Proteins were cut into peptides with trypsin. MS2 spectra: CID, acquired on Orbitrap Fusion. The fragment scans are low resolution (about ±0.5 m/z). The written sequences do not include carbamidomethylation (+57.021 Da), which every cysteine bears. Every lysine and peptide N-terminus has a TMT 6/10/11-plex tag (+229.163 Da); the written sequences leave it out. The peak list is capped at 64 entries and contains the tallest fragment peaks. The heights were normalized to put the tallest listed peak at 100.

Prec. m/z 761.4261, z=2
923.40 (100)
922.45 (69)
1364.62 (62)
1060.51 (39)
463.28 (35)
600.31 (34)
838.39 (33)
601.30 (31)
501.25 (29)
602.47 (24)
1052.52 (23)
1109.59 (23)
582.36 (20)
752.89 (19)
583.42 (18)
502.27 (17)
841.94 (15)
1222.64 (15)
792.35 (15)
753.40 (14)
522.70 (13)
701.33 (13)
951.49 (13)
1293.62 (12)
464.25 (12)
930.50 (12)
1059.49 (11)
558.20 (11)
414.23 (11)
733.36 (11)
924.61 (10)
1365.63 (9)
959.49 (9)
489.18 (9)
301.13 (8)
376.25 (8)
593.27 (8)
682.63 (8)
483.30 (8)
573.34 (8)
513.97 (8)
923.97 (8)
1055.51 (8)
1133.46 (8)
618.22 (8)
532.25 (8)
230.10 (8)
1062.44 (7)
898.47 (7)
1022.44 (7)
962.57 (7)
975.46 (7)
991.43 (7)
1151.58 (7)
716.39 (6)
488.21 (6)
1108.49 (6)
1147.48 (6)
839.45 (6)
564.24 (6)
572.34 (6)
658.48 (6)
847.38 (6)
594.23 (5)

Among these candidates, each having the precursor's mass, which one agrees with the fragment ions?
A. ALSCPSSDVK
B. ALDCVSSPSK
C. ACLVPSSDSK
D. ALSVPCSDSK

Answer: D

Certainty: confident
Marked peaks: b1 301.13 | y1 376.25 | b2 414.23 | y2 463.28 | y2 iso1 464.25 | b3-H2O 483.30 | b3 501.25 | a4 572.34 | b4-H2O 582.36 | b4 600.31 | y6 922.45 | b8 1059.49 | y8 1108.49